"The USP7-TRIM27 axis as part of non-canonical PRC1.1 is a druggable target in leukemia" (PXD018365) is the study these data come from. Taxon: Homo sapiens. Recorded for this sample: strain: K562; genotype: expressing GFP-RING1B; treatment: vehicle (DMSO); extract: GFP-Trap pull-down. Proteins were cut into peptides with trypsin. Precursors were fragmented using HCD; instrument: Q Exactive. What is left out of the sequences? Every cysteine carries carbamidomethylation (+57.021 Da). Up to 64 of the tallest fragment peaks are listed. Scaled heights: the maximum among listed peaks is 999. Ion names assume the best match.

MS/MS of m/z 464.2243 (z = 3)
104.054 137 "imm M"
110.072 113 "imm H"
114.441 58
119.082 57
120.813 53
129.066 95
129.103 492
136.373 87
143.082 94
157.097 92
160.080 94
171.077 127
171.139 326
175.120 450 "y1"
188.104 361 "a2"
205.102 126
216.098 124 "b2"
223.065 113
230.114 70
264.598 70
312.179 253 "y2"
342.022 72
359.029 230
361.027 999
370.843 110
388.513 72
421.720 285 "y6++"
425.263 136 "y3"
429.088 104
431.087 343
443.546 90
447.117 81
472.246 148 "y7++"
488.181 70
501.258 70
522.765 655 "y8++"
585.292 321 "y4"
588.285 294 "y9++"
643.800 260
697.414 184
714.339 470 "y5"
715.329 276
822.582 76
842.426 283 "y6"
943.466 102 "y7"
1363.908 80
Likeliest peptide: NTMTTKECLHR
Confidence in the match: confident
Chemical formula: C55H95N19O19S2; Calculated monoisotopic mass: 1389.6493 Da; Mass error: +1.3 ppm; Share of listed intensity explained: 45%; Bond coverage: 9 of 10; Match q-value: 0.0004; Precursor neutral mass: 1389.651 Da; Order taken from the database: N1-T2